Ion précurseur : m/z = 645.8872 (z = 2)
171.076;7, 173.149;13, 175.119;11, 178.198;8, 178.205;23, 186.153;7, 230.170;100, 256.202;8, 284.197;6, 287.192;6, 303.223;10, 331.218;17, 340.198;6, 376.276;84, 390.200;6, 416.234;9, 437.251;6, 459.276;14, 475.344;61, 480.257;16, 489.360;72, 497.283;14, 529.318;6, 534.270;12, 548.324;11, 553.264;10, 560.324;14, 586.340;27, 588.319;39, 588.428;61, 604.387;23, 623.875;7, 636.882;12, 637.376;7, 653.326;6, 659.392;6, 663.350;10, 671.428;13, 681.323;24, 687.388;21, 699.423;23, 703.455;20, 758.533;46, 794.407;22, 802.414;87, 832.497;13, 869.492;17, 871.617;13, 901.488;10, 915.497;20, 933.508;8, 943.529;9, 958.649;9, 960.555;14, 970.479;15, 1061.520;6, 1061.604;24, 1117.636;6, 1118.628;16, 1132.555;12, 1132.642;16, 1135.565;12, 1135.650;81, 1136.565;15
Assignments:
376.28  y1
489.36  y2
604.39  y3
703.46  y4
832.50  y5
960.56  y6
331.22  b1
459.28  b2
588.32  b3
687.39  b4
802.41  b5
915.50  b6
943.53  y6-NH3
303.22  a1
560.32  a3
659.39  a4
636.88  precursor-H2O(2+)
637.38  precursor-NH3(2+)
230.17  whole tag
Interpretation: (tmt)-TQEVDLK(tmt) - confident, 99%
PTMs: a TMT 6/10/11-plex tag on the N-terminus and a TMT 6/10/11-plex tag on K7 | Chemical formula: C51[13C]8H101N11[15N]2O18 | Theoretical neutral mass: 1289.7597 Da | Mass error: +0.1 ppm | Explained intensity: 44% | Bonds covered: 6 of 6 | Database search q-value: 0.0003 | Protein match: Collagen alpha-1(XIV) chain (Col14a1, Q80X19)

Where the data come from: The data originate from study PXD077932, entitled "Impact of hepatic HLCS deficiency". Biological source: Mus musculus. Experimental condition: run type: fraction series; material: liver; genotype: Hlcs floxed; time: 24 h fasted; tmt mix: eGFP-injected control and iCre-injected Hlcs liver knockout; fraction: 16. enzyme=trypsin. Measured on Orbitrap Fusion Lumos (HCD).